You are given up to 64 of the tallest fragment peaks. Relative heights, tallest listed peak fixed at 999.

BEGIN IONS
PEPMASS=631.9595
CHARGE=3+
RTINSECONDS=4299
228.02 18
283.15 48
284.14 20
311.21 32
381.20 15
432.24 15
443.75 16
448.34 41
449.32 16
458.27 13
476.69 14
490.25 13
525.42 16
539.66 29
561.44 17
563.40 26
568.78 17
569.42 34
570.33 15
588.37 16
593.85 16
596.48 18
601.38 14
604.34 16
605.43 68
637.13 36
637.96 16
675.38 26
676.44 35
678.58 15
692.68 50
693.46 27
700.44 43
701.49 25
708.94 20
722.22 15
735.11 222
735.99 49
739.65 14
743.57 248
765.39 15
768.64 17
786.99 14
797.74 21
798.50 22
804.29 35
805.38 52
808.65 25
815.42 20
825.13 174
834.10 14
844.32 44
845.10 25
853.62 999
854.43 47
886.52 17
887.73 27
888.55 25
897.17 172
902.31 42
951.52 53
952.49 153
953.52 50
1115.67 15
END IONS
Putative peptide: TSGYTFTSYWMHWVK
Confidence: confident, 99%
Modifications: none | Formula: C91H120N20O23S | Calculated monoisotopic mass: 1892.8556 Da | Explained intensity: 54% | Taxon: Mus musculus
Marked peaks: y5 700.44 | y11++ 743.57 | y13++ 853.62 | y14++ 897.17 | y11-NH3++ 735.11 | y12++ or b13++ 825.13 | y5 13C 701.49

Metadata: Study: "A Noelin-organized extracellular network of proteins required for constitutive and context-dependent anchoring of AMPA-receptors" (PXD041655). Species listed for the study: Mus musculus and Rattus norvegicus. Experimental condition: method: Orbitrap Elite, nanoLC-MS/MS, CID top-10, positive; genotype: Noelin-1 knockout; treatment: affinity purification with anti-Noelin-1 serum. The digestion used trypsin. The fragmentation method was CID. Fragment m/z values are accurate only to about 0.5.